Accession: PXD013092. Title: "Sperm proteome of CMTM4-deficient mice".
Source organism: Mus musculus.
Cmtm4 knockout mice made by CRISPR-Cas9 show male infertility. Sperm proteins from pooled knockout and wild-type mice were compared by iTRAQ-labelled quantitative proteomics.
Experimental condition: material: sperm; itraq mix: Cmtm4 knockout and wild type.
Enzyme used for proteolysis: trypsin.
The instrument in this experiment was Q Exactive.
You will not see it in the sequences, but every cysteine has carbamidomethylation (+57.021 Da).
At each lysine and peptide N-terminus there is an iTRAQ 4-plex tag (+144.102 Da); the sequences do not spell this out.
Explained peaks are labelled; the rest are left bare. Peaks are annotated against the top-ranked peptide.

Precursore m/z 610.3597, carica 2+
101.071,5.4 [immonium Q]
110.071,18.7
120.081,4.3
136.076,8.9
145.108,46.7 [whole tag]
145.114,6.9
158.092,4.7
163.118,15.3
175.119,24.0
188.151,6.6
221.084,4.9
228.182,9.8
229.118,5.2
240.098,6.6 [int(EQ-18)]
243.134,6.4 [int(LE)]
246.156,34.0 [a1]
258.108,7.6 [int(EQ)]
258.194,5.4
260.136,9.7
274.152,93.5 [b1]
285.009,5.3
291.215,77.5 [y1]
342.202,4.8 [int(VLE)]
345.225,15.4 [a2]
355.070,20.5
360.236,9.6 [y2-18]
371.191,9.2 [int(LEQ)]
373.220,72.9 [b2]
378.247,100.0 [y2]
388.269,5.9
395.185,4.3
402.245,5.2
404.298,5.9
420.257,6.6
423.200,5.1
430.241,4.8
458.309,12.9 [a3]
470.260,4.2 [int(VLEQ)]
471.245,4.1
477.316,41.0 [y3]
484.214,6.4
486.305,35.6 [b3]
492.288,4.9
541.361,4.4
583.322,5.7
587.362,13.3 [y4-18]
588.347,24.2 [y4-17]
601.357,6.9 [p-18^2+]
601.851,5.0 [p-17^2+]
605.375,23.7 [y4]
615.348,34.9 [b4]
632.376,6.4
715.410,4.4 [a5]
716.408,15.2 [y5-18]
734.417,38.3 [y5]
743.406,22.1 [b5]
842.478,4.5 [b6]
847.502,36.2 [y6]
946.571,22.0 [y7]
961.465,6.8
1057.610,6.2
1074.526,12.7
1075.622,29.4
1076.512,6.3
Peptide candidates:
1. EVLEQVSK 99%
Chemical formula: C48[13C]6H94N12[15N]2O17 | Cleavages seen: 7 of 7 | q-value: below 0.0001 | From protein: Acyl-CoA synthetase short-chain family member 3, mitochondrial (Acss3, Q14DH7) | Taxon: Mus musculus | Stretches of unproven order: none